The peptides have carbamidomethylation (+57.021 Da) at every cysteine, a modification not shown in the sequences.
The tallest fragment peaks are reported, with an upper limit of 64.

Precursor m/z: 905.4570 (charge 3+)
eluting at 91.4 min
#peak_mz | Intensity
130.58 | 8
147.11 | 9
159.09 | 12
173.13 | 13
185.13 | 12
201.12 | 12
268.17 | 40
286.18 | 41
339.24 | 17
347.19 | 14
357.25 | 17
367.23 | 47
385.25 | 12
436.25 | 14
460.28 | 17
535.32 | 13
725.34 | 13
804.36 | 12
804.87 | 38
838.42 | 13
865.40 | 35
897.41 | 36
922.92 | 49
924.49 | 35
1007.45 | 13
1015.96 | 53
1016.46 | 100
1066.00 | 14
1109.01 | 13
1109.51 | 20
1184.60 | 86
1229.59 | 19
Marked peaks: y1 +K = 147.11, y3 +AE = 347.19, y4 +L = 460.28, y8 = 924.49, y10 +PY = 1184.60, y15++ = 865.40, y16++ +N[Deamidated] = 922.92, y17++ +W = 1015.96, y19++ +SV = 1109.01, b2 +LA = 185.13, b3 +T = 286.18, b4 +V = 385.25, y17-NH3++ = 1007.45, b3-H2O = 268.17, b4-H2O = 367.23, a4 = 357.25, internal TV-CO = 173.13, internal TV = 201.12, W immonium = 159.09, y17++ isotope = 1016.46, y19++ isotope = 1109.51
First choice: LATVISVWN[Deamidated]SDTQNPYHQQALAEK (moderate, 80%); LATVISVWNSDTQN[Deamidated]PYHQQALAEK (very weak, 15%)
Source protein: Gem-associated protein 4 (GEMIN4, P57678); Position in protein: 269-292; Taxon: Homo sapiens; Neutral mass: 2713.349 Da

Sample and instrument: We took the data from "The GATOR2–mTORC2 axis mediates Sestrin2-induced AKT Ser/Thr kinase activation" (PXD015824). The sample under study is from Homo sapiens. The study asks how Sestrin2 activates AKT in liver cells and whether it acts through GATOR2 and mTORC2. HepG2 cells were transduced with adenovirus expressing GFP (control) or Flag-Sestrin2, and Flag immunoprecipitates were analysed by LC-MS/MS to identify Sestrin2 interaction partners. HepG2 lysates (CHAPS buffer) Flag-bead pull-down, on-bead reduction, alkylation, trypsin digestion, C18 desalting; nano-LC on 50 cm PepMap C18, 180 min gradient; Orbitrap Fusion, data-dependent CID MS/MS, top speed. The sample was digested using trypsin. Instrument and fragmentation method: Orbitrap Fusion, HCD.